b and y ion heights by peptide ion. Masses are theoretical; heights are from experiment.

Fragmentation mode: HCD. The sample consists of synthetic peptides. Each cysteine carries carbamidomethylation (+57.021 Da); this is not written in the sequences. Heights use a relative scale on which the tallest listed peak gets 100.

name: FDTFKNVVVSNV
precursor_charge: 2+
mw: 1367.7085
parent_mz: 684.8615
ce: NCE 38
m_z: [852.425, 232.129, 263.103, 364.150, 753.357, 951.493, 319.161, 639.314, 118.086, 426.716, 511.219, 1050.562, 1137.594]
height: [100, 89, 81, 65, 51, 50, 45, 22, 16, 14, 14, 7, 1]
label: ["b7", "y2", "b2", "b3", "b6", "b8", "y3", "b5", "y1", "b7^2", "b4", "b9", "b10"]

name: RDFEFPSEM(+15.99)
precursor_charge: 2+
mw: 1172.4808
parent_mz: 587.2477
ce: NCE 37
m_z: [548.246, 695.315, 166.053, 479.181, 1008.442, 879.400, 272.135, 419.204, 295.096, 382.128, 792.367, 626.249]
height: [100, 73, 71, 25, 16, 14, 11, 8, 7, 7, 3, 2]
label: ["b4", "b5", "y1", "y4", "b8", "b7", "b2", "b3", "y2", "y3", "b6", "y5"]

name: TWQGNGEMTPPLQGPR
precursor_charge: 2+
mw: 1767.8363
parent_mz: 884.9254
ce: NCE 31
m_z: [764.441, 1353.658, 996.530, 865.489, 288.134, 1182.594, 1296.636, 329.193, 1125.572, 667.389, 1481.717, 457.252, 272.172, 416.193, 570.336, 175.119]
height: [100, 36, 31, 27, 20, 20, 11, 10, 10, 9, 8, 4, 3, 3, 2, 1]
label: ["y7", "y13", "y9", "y8", "b2", "y11", "y12", "y3", "y10", "y6", "y14", "y4", "y2", "b3", "y5", "y1"]

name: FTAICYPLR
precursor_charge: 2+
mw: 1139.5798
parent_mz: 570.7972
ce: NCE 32
m_z: [708.350, 892.471, 821.434, 548.319, 249.123, 385.256, 993.519, 175.119, 320.160, 354.679, 411.221, 288.203]
height: [100, 96, 49, 32, 20, 19, 19, 9, 9, 6, 6, 1]
label: ["y5", "y7", "y6", "y4", "b2", "y3", "y8", "y1", "b3", "y5^2", "y6^2", "y2"]

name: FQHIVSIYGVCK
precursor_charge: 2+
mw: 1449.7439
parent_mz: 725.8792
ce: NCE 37
m_z: [307.143, 413.193, 463.233, 925.481, 626.297, 826.413, 147.113, 526.277, 1038.565, 406.212, 276.134, 625.346, 739.381, 712.378, 1175.624, 1045.547]
height: [100, 95, 38, 37, 32, 32, 22, 18, 14, 12, 10, 10, 10, 6, 4, 3]
label: ["y2", "b3", "y4", "y8", "y5", "y7", "y1", "b4", "y9", "y3", "b2", "b5", "y6", "b6", "y10", "b9"]

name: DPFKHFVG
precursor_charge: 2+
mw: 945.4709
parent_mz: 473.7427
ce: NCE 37
m_z: [175.108, 459.235, 734.398, 213.087, 416.229, 625.309, 587.330, 772.378, 488.250, 360.155, 313.158, 386.692, 322.176, 367.703, 831.451]
height: [100, 89, 74, 68, 66, 50, 45, 45, 42, 37, 16, 11, 8, 8, 5]
label: ["y2", "y4", "y6", "b2", "y7^2", "b5", "y5", "b6", "b4", "b3", "b5^2", "b6^2", "y3", "y6^2", "y7"]